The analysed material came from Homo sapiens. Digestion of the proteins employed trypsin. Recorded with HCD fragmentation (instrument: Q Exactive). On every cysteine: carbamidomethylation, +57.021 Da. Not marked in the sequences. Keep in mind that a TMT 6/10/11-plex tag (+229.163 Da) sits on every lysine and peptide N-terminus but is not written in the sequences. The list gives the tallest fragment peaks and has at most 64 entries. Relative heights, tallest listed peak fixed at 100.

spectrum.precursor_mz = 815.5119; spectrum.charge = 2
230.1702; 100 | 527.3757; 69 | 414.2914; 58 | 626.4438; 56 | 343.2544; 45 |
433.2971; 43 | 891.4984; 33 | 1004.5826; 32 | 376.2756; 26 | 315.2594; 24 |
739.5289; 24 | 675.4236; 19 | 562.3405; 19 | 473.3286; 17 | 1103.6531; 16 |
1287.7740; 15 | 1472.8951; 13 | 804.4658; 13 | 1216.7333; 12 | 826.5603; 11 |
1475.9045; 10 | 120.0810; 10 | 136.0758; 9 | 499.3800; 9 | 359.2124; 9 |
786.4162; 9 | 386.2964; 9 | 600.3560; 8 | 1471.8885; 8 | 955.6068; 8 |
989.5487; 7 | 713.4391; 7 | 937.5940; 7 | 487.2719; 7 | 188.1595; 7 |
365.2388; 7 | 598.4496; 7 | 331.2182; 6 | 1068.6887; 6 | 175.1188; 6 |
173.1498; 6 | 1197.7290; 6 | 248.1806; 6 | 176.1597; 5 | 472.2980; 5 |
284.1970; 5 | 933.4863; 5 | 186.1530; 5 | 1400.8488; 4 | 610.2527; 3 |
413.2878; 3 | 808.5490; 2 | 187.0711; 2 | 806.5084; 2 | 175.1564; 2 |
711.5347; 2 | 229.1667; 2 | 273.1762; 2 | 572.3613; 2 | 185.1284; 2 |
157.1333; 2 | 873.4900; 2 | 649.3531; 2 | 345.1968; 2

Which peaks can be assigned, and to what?
376.2756: y1; 433.2971: y2; 562.3405: y3; 675.4236: y4; 804.4658: y5; 891.4984: y6; 1004.5826: y7; 1103.6531: y8; 1216.7333: y9; 1287.7740: y10; 343.2544: b1; 414.2914: b2; 527.3757: b3; 626.4438: b4; 739.5289: b5; 826.5603: b6; 955.6068: b7; 1068.6887: b8; 1197.7290: b9; 873.4900: y6-H2O; 600.3560: y9-NH3++; 808.5490: b6-H2O; 937.5940: b7-H2O; 315.2594: a1; 386.2964: a2; 499.3800: a3; 598.4496: a4; 711.5347: a5; 806.5084: precursor-H2O++; 157.1333: internal AL-CO; 185.1284: internal AL; 187.0711: internal EG; 284.1970: internal ALV; 230.1702: cleaved tag

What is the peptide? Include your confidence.
  LALVISELEGK: 0.99

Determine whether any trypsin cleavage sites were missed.
There are none.

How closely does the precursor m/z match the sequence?
m/z (calc) = 815.5132; error = -1.6 ppm.